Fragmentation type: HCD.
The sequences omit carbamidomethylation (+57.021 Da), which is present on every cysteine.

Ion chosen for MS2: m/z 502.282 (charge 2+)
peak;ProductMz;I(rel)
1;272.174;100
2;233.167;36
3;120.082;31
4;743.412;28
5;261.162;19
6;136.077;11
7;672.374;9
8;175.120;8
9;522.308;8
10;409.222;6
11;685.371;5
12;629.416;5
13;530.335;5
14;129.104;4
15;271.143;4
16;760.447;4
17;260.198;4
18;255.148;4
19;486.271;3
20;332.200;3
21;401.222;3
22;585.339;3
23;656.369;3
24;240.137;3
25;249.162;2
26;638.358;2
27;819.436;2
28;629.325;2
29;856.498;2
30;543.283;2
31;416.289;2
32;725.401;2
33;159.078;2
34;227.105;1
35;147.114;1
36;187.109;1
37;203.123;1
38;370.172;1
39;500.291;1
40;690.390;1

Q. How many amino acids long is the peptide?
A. Number of residues: 9.

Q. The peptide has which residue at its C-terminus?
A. R, that is, arginine.

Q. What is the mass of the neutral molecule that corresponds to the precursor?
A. 1002.549 Da, i.e. (m/z − 1.00728) × 2.

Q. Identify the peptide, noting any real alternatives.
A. FLASVVDPR - 90%

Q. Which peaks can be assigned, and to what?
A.
mz,ion
120.082,imm(F)
159.078,int(AS)
175.120,y1
187.109,int(SV)
233.167,a2
255.148,y2-NH3
261.162,b2
272.174,y2
332.200,b3
370.172,y3-NH3
401.222,b4-H2O
486.271,y4
500.291,b5-H2O
585.339,y5
672.374,y6
725.401,y7-H2O
743.412,y7
856.498,y8

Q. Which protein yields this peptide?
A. SWI/SNF complex subunit SMARCC1 (SMARCC1, Q92922), residues 701 to 709 (shared; other genes: 1).

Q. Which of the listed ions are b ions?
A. b2 and b3.

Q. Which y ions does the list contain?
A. y1, y2, y4, y5, y6, y7 and y8.

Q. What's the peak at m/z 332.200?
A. The ion b3 accounts for m/z 332.200: the first 3 residues (FLA), charge 1+.